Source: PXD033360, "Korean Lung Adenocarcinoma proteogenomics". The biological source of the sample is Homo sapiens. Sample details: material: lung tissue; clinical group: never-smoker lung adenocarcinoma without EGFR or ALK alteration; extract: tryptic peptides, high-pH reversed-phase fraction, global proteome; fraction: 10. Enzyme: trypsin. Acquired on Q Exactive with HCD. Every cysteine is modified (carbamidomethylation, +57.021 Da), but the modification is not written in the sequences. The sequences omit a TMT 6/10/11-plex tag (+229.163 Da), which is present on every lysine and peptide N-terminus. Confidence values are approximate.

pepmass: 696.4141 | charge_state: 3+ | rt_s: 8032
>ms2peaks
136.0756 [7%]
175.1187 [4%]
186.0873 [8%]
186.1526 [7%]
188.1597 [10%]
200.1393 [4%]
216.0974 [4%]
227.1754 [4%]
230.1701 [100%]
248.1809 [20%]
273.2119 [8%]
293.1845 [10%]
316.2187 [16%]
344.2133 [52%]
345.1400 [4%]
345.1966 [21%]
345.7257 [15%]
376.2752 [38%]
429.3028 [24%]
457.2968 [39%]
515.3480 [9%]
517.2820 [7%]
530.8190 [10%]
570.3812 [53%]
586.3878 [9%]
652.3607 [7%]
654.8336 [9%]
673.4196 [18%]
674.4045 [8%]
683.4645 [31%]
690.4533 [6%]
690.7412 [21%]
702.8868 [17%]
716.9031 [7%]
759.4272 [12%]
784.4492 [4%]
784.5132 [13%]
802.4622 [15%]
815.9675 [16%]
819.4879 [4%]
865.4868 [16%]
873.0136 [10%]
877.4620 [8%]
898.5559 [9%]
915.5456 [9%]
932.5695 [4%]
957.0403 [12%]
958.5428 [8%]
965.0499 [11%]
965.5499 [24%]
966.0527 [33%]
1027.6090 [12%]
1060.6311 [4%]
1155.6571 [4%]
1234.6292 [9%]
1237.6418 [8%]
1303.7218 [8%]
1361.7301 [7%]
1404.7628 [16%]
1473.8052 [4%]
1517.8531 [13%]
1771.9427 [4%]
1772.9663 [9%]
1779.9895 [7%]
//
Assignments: y1 +K = 376.28 | y4(2+) +SAR = 345.73 | y5 +E = 819.49 | y6 +L = 932.57 | y7 +Q = 1060.63 | y7(2+) = 530.82 | y9 +NE = 1303.72 | y9(2+) = 652.36 | y10 +T = 1404.76 | y10(2+) = 702.89 | y11 +L = 1517.85 | y11(2+) = 759.43 | y12(2+) +L = 815.97 | b1 +N = 344.21 | b2 +I = 457.30 | b3 +L = 570.38 | b4 +L = 683.46 | b5 +T = 784.51 | b6 +N = 898.56 | b8 +EQ = 1155.66 | y2-NH3 = 515.35 | y3-NH3 = 586.39 | y4-NH3 = 673.42 | y5-NH3 = 802.46 | y6-NH3 = 915.55 | a1 = 316.22 | a2 = 429.30 | prec-NH3(3+) = 690.74 | int TN = 216.10 | int IL = 227.18 | int TNE = 345.14 | intact tag = 230.17
Proposed sequence: NILLTNEQLESARK, probability 99%
Modifications: only the fixed ones
Monoisotopic mass: 2086.2152 Da
Bonds covered: 11 of 13
From protein: Sideroflexin-1 (SFXN1, Q9H9B4)
Species: Homo sapiens